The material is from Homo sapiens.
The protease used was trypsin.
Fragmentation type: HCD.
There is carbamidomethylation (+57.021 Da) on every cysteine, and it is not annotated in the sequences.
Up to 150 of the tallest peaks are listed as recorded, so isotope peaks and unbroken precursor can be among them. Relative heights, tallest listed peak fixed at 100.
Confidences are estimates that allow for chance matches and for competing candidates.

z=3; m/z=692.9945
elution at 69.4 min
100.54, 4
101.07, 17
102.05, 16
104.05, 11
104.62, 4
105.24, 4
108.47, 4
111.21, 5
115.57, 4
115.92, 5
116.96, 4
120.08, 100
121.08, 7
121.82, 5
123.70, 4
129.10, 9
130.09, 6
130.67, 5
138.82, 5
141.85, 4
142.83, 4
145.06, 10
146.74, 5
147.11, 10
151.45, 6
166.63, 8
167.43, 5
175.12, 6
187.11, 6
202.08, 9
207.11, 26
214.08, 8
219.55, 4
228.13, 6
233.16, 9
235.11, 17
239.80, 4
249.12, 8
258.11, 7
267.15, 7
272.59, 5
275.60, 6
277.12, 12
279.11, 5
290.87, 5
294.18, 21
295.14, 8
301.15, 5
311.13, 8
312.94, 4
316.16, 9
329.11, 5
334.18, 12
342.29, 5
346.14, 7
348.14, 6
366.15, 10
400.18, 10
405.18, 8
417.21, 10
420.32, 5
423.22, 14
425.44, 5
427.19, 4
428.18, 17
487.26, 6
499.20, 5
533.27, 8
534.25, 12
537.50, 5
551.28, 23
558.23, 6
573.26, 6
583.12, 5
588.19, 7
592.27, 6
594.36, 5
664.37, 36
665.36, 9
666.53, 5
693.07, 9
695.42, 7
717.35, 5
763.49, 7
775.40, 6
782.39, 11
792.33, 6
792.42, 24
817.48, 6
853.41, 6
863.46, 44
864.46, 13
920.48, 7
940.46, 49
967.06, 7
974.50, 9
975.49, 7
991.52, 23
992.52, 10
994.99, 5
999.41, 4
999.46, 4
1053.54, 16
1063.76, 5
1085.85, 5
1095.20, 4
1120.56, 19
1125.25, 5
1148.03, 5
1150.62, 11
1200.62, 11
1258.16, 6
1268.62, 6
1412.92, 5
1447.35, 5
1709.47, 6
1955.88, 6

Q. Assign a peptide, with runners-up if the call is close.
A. GSSNVFSMFEQAQIQEFK
Match probability: 99%

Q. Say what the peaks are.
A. immonium Q = 101.07, immonium E = 102.05, immonium M = 104.05, immonium F = 120.08, immonium F iso1 = 121.08, y1-H2O = 129.10, y1-NH3 = 130.09, b2 = 145.06, y1 = 147.11, internal SN = 202.08, internal FS-CO = 207.11, b3-H2O = 214.08, internal FS = 235.11, internal FE-CO = 249.12, internal EQ = 258.11, internal FE = 277.12, internal MF = 279.11, y2 = 294.18, internal SNV = 301.15, internal VFS-H2O = 316.16, b4-NH3 = 329.11, internal VFS = 334.18, b4 = 346.14, internal FSM-H2O = 348.14, internal FSM = 366.15, internal FEQ = 405.18, y3 = 423.22, b5-H2O = 427.19, b5-NH3 = 428.18, y8-H2O++ = 487.26, y4-H2O = 533.27, y4-NH3 = 534.25, y4 = 551.28, b6 = 592.27, y5 = 664.37, y5 iso1 = 665.36, y6-NH3 = 775.40, b8-H2O = 792.33, y6 = 792.42, y7 = 863.46, y7 iso1 = 864.46, y8-NH3 = 974.50, y8 = 991.52, y8 iso1 = 992.52, y9 = 1120.56